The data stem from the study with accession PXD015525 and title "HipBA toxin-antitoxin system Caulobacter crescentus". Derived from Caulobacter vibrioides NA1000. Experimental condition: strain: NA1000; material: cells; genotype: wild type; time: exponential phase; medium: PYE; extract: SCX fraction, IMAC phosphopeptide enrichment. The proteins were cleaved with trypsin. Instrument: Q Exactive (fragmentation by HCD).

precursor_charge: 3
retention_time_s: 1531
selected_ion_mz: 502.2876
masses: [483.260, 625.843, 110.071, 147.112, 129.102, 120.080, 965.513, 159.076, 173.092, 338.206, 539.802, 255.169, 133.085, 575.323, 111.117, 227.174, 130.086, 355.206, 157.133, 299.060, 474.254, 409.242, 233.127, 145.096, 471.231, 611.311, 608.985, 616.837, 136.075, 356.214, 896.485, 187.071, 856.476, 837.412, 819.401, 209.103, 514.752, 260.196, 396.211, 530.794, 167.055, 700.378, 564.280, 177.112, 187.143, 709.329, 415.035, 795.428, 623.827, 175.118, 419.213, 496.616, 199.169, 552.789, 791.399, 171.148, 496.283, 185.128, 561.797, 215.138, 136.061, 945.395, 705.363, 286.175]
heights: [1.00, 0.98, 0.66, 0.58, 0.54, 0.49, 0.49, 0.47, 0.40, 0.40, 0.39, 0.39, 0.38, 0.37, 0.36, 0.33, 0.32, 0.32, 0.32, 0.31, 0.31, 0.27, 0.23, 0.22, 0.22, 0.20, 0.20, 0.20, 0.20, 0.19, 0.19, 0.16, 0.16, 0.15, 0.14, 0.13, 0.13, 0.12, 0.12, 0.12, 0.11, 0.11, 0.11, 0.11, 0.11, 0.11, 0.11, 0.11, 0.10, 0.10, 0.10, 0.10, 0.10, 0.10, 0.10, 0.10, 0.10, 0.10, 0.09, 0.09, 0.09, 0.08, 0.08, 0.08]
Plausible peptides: {"[Formyl]-LITAIPERIDAHK": "likely, 80%"}
Annotation:
110.071  Imm-H
129.102  y1-H2O+
130.086  y1-NH3+
145.096  int TA-CO
147.112  y1+
157.133  int AI-CO
159.076  int DA-CO
173.092  int TA
185.128  int AI
187.071  int DA
187.143  int IT-CO
209.103  int AH
215.138  int IT
227.174  a2+
255.169  b2+
286.175  int ITA
338.206  b3-H2O+
355.206  y3+
356.214  b3+
409.242  b4-H2O+
474.254  y8-H2O++
483.260  y8++
496.283  parent-H2O+++
496.616  parent-H2O+++ 13C
530.794  y9-H2O++
539.802  y9++
575.323  y10++
611.311  int PERID
616.837  y11-H2O++
625.843  y11++
965.513  y8+